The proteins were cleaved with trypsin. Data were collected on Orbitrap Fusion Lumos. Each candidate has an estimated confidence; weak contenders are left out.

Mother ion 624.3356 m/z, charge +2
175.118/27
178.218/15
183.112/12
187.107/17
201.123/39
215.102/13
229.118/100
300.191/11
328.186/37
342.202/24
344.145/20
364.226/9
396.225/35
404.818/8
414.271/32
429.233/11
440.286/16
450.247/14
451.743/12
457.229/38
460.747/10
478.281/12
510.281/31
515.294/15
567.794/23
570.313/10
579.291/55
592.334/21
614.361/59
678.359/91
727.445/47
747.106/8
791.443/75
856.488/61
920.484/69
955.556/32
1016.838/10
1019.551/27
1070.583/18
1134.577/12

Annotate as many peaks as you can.
175.118: y(1) +R | 450.247: y(3) +M[+15.9949]K | 579.291: y(4) +E | 678.359: y(5) +V | 791.443: y(6) +L | 396.225: y(6)++ | 920.484: y(7) +E | 460.747: y(7)++ | 1019.551: y(8) +V | 510.281: y(8)++ | 1134.577: y(9) +D | 567.794: y(9)++ | 229.118: b(2) +LD | 328.186: b(3) +V | 457.229: b(4) +E | 570.313: b(5) +L | 515.294: y(4)-CH4SO | 614.361: y(5)-CH4SO | 727.445: y(6)-CH4SO | 364.226: y(6)-CH4SO++ | 856.488: y(7)-CH4SO | 451.743: y(7)-H2O++ | 955.556: y(8)-CH4SO | 478.281: y(8)-CH4SO++ | 1070.583: y(9)-CH4SO | 201.123: a(2) | 300.191: a(3) | 429.233: a(4) | 592.334: precursor-CH4SO++ | 187.107: internal DV-CO | 215.102: internal DV | 342.202: internal VEL | 344.145: internal DVE

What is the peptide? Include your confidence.
LDVELVEM[+15.9949]KR (99%)